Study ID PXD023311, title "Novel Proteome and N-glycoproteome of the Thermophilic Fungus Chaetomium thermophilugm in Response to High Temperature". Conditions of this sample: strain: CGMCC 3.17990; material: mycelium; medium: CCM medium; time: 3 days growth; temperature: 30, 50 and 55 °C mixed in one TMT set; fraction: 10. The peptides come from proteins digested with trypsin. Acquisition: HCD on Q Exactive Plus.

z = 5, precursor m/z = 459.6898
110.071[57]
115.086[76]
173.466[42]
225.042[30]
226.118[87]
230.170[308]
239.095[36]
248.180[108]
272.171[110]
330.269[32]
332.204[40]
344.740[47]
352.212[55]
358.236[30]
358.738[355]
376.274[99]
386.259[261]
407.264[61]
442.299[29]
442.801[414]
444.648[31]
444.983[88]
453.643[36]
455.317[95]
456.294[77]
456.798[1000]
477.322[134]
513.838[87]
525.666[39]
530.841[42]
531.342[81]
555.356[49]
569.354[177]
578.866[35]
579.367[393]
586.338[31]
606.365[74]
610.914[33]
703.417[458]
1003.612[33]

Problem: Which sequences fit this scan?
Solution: (tmt)-EK(tmt)PVPQPK(tmt)PETK(tmt)
Estimated probability: 0.99

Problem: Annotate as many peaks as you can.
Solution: 376.274 = y1 +K(tmt) | 477.322 = y2 +T | 606.365 = y3 +E | 703.417 = y4 +P | 352.212 = y4^2+ | 530.841 = y5^2+ +K(tmt) | 579.367 = y6^2+ +P | 358.738 = b2^2+ +(tmt)-EK(tmt) | 407.264 = b3^2+ +P | 456.798 = b4^2+ +V | 569.354 = b6^2+ +PQ | 531.342 = b8^3+ +PK(tmt) | 226.118 = PQ internal | 455.317 = K(tmt)P internal | 230.170 = cleaved tag

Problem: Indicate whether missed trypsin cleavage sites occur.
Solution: None present.